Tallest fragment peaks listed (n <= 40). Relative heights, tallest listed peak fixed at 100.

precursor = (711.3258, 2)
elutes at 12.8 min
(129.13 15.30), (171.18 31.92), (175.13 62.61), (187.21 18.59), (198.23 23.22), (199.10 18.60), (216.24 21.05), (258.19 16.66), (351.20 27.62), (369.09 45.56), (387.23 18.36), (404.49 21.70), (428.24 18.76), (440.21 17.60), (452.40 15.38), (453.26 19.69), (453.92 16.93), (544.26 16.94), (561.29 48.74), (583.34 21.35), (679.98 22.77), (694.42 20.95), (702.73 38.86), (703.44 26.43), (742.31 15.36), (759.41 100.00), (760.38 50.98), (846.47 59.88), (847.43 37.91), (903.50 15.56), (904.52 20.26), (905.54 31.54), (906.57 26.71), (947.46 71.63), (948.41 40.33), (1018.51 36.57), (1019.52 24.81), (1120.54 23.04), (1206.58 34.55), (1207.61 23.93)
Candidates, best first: {"QSSTATSPTPSSDR": 0.99}
Modifications: none
Molecular formula: C55H92N18O26
Backbone bonds with an ion: 7 of 13
Observed mass: 1420.637 Da
Identified fragments:
175.13 y1
198.23 b2-H2O
216.24 b2
387.23 b4-NH3
544.26 y5-NH3
561.29 y5
702.73 precursor-H2O++
742.31 b8-H2O or y7-NH3
759.41 y7
846.47 y8
847.43 y8 M+1
947.46 y9
948.41 y9 M+1
1018.51 y10
1019.52 y10 M+1
1206.58 y12
1207.61 y12 M+1

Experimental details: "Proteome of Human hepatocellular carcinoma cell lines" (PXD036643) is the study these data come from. Taxonomy: Homo sapiens. Experimental condition: run type: fraction series; strain: HCCLM3; material: cultured cells; health: hepatocellular carcinoma; medium: DMEM with 10% fetal bovine serum; extract: whole-cell lysate tryptic peptides, high-pH reversed-phase fractionated; fraction: 1. The protein sample was treated with trypsin for digestion. The measurements used Q Exactive HF as the mass spectrometer and HCD for fragmentation. MS2 resolution: low (0.5 m/z tolerance).